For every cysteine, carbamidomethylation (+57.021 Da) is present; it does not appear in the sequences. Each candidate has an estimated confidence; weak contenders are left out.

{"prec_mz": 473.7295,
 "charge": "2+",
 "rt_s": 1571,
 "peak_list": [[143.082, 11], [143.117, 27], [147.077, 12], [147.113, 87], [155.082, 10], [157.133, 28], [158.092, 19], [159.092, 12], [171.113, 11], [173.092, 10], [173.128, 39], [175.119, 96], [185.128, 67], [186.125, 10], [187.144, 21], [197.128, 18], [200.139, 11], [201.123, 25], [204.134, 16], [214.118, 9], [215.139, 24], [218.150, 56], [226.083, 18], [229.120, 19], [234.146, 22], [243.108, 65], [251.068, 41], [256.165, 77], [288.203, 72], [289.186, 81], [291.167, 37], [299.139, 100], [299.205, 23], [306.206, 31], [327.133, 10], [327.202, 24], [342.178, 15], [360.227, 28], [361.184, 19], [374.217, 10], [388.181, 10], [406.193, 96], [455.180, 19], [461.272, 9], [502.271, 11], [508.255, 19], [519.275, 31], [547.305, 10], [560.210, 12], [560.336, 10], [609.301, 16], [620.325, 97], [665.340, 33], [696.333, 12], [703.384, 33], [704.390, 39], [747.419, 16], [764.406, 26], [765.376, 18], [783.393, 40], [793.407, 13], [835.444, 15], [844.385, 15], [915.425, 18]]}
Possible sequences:
- YYTLN(+0.98)GSK - 0.99
Modifications: deamidation on N5
Elemental formula: C43H63N9O15
Monoisotopic mass: 945.4444 Da
Explained intensity: 28%
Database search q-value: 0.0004
Species: Homo sapiens
Ion assignments:
147.11 → y_1
234.15 → y_2
291.17 → y_3
299.14 → a_2
327.13 → b_2
388.18 → y_4-H2O
406.19 → y_4
519.28 → y_5
620.33 → y_6
765.38 → y_7-H2O
783.39 → y_7

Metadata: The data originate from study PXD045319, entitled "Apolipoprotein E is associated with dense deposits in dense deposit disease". The sample is from Homo sapiens. Sample details: material: laser-microdissected glomeruli (FFPE kidney biopsy); clinical group: C3 glomerulonephritis. Digestion of the proteins employed trypsin.